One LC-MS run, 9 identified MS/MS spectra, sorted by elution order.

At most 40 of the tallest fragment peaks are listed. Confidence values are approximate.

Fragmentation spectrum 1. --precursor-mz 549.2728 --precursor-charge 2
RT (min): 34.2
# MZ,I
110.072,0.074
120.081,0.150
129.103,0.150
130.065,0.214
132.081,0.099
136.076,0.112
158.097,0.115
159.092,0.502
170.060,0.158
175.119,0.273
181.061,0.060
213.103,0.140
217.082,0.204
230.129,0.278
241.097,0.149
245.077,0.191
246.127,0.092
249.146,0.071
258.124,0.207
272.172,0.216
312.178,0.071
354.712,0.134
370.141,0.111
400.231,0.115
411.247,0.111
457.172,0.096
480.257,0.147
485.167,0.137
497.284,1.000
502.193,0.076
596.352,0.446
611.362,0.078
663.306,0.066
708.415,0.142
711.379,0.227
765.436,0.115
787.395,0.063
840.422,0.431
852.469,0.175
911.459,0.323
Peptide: WAEDVPPQR
Confidence in the match: very strong
Not ruled out: none close
Fragment ions:
imm(W): 159.092
y1: 175.119
ED-CO internal: 217.082
a2: 230.129
ED internal: 245.077
y4(2+): 249.146
b2: 258.124
y3: 400.231
y4-NH3: 480.257
y4: 497.284
b4: 502.193
y5: 596.352
y6: 711.379
y7: 840.422
y8: 911.459

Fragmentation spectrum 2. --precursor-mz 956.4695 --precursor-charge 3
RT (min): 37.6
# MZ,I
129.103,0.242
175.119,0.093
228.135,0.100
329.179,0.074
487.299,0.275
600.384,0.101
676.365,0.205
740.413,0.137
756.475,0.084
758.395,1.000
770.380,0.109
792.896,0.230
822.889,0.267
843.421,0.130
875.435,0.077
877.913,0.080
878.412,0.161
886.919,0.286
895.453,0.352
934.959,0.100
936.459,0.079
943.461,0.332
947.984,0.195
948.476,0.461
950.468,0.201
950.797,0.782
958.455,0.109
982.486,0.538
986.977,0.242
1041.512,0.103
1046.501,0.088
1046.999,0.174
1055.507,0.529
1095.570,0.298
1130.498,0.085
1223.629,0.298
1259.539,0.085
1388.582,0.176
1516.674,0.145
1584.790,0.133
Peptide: NEETLREEEEEKKQLSHPANFGPR
Confidence in the match: strong
Not ruled out: none close
Fragment ions:
y1: 175.119
QLS internal: 329.179
y12(2+): 676.365
y13(2+): 740.413
y7: 758.395
b13(2+): 822.889
y22(3+): 875.435
b14-H2O(2+): 877.913
b14-H2O(2+) iso1: 878.412
b14(2+): 886.919
y8: 895.453
b15(2+): 943.461
p-H2O(3+): 950.468
p-NH3(3+): 950.797
y9: 982.486
b16(2+): 986.977
b17-H2O(2+): 1046.501
b17-NH3(2+): 1046.999
b17(2+): 1055.507
y10: 1095.570
b9: 1130.498
y11: 1223.629
b10: 1259.539
b11: 1388.582
b12: 1516.674

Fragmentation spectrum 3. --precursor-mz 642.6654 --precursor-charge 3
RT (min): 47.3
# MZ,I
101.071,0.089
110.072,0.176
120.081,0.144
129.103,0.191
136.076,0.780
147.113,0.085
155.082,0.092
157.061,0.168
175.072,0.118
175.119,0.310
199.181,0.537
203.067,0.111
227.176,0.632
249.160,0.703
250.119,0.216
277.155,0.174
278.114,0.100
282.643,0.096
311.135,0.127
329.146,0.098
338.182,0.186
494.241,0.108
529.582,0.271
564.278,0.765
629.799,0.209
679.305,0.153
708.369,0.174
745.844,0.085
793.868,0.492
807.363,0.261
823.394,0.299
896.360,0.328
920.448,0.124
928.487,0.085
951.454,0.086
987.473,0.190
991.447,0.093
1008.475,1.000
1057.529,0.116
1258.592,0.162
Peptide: LLLPGSSPSSPEDEVKDR
Confidence in the match: strong
Not ruled out: none close
Fragment ions:
y1: 175.119
a2: 199.181
b2: 227.176
PGSS internal: 329.146
y8(2+): 494.241
y15(3+): 529.582
y11(2+): 629.799
y15(2+): 793.868
y8: 987.473
y11: 1258.592

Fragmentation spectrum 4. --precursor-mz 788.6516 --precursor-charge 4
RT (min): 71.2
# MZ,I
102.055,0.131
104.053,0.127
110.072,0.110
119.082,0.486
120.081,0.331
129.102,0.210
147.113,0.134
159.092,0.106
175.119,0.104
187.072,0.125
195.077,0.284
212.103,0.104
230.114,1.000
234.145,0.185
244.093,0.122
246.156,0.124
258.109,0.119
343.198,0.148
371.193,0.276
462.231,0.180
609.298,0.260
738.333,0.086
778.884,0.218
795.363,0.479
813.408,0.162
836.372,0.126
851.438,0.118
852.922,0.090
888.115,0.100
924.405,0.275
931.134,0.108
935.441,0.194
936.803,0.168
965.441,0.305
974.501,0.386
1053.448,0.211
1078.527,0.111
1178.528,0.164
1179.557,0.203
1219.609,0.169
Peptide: TQLEQLPEHIKEPIWETLSEEKEESK isolated at M+1
Confidence in the match: strong
Not ruled out: none close
Fragment ions:
imm(E): 102.055
imm(H): 110.072
y1-H2O: 129.102
y1: 147.113
imm(W): 159.092
b2-H2O: 212.103
b2: 230.114
y2: 234.145
EQ internal: 258.109
b3: 343.198
QLE internal: 371.193
y20(3+): 813.408
y14(2+): 852.922
y23(3+): 936.803
y8: 965.441
y24(3+): 974.501
y9: 1078.527
y20(2+): 1219.609

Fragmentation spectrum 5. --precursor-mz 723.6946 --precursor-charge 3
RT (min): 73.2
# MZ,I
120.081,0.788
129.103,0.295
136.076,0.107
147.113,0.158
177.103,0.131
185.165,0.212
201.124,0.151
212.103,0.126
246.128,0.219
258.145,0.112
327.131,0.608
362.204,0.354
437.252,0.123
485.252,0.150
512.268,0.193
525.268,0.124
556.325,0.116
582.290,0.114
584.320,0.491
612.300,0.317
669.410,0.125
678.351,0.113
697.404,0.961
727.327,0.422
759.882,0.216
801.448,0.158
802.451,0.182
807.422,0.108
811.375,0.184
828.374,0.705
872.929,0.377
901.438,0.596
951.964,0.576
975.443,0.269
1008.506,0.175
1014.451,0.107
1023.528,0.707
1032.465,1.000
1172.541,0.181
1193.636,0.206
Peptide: VISHFLPNDLGFTDSYSQK isolated at M+1
Confidence in the match: strong
Not ruled out: none close
Fragment ions:
imm(F): 120.081
y1-H2O: 129.103
imm(Y): 136.076
y1: 147.113
a2: 185.165
IS internal: 201.124
PN internal: 212.103
y2-NH3: 258.145
PND internal: 327.131
y3: 362.204
b4: 437.252
ISHF internal: 485.252
b9(2+): 512.268
y4: 525.268
a5: 556.325
b5: 584.320
y5: 612.300
a6: 669.410
b6: 697.404
y6: 727.327
y7: 828.374
y8: 975.443
y9-H2O: 1014.451
b9: 1023.528
y9: 1032.465
b11: 1193.636

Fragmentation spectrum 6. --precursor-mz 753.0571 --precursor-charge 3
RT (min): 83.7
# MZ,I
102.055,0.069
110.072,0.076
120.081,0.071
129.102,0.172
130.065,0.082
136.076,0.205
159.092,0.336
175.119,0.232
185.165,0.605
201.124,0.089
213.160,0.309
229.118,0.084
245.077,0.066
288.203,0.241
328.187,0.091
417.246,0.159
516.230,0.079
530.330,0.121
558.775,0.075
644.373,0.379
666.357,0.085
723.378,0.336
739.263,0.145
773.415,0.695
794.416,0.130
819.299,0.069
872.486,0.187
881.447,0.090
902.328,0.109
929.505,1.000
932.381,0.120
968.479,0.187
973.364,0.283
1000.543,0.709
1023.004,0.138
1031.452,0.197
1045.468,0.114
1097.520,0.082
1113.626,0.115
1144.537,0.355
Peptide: VLDEDSKEDLLAGVENLEIR
Confidence in the match: very strong
Not ruled out: none close
Fragment ions:
imm(E): 102.055
y1: 175.119
a2: 185.165
LD-CO internal: 201.124
b2: 213.160
LD internal: 229.118
DE internal: 245.077
y2: 288.203
b3: 328.187
y3: 417.246
b9(2+): 516.230
y4: 530.330
y5: 644.373
y6: 773.415
y7: 872.486
y8: 929.505
y9: 1000.543
y18(2+): 1023.004
b9: 1031.452
y10: 1113.626
b10: 1144.537

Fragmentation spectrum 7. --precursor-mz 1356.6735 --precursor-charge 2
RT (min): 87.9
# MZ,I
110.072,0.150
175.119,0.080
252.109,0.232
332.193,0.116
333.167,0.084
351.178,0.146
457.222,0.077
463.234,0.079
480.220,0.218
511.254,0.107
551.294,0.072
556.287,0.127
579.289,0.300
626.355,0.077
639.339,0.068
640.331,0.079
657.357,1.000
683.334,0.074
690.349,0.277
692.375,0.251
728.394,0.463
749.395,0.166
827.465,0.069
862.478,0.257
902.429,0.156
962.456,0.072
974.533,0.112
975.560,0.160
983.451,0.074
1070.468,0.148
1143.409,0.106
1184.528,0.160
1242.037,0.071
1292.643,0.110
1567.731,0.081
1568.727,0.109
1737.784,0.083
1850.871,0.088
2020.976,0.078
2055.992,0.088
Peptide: HNVEVLGILSDDTETDFVAPGENLK
Confidence in the match: very strong
Not ruled out: none close
Fragment ions:
imm(H): 110.072
b2: 252.109
b3-H2O: 333.167
b3: 351.178
b4: 480.220
PGENL internal: 511.254
a5: 551.294
b5: 579.289
y6-NH3: 640.331
y6: 657.357
b6: 692.375
y7: 728.394
b7: 749.395
y8: 827.465
b8: 862.478
y9: 974.533
b9: 975.560
b12: 1292.643
y16: 1737.784
y17: 1850.871
y19: 2020.976
b19: 2055.992

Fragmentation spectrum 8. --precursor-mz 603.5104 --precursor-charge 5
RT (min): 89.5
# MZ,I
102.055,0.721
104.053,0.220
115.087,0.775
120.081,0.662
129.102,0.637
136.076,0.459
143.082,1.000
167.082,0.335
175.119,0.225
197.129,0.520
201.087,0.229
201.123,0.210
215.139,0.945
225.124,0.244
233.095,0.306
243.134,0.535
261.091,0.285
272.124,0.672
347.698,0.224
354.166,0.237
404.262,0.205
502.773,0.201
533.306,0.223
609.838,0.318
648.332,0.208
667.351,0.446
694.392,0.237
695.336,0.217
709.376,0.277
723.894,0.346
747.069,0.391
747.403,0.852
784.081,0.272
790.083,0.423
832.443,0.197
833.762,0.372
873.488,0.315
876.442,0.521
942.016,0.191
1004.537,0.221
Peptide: AAELEMELNEHSLVIDTLKEVDETRK isolated at M+1
Confidence in the match: strong
Not ruled out: none close
Fragment ions:
imm(E): 102.055
imm(M): 104.053
a2: 115.087
y1-H2O: 129.102
b2: 143.082
TL-H2O internal: 197.129
AE internal: 201.087
SL internal: 201.123
TL internal: 215.139
EL-H2O internal: 225.124
EM-CO internal: 233.095
EL internal: 243.134
EM internal: 261.091
b3: 272.124
y3: 404.262
y8(2+): 502.773
y4: 533.306
y10(2+): 609.838
y5: 648.332
y11(2+): 667.351
y18(3+): 709.376
y12(2+): 723.894
y19(3+): 747.069
y6: 747.403
y20(3+): 790.083
y21(3+): 833.762
y15(2+): 873.488
y7: 876.442
y16(2+): 942.016
y8: 1004.537

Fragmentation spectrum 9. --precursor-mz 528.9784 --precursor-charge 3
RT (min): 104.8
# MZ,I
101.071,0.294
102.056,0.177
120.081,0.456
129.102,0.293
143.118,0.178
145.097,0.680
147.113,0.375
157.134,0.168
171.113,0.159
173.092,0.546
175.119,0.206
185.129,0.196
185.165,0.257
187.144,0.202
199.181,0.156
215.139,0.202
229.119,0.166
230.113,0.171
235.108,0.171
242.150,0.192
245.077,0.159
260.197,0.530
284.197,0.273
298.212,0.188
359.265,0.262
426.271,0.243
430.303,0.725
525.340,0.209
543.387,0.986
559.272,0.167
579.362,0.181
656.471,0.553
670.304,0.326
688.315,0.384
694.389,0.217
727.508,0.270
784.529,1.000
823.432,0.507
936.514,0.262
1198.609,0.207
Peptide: LTQTDELGALLAVLK
Confidence in the match: very strong
Not ruled out: none close
Fragment ions:
imm(Q): 101.071
imm(E): 102.056
y1-H2O: 129.102
LG-CO internal: 143.118
y1: 147.113
AL-CO internal: 157.134
LG internal: 171.113
AL internal: 185.129
a2: 187.144
b2: 215.139
TQ internal: 230.113
LGA internal: 242.150
DE internal: 245.077
y2: 260.197
LAV internal: 284.197
ALL internal: 298.212
y3: 359.265
y4: 430.303
y5: 543.387
b5: 559.272
y6: 656.471
b6-H2O: 670.304
b6: 688.315
y7: 727.508
y8: 784.529
Another precursor seems to contribute: TAVLDFIEDYLKR [z=3] - b2 173.092, y1 175.119, y4 579.362, y5 694.389, y6 823.432, y7 936.514, y9 1198.609

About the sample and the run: This one is from Homo sapiens. The sample: material: bladder tissue; method: LC-MS/MS, Q Exactive HF. The protease here was trypsin. Note that fragmentation was by HCD.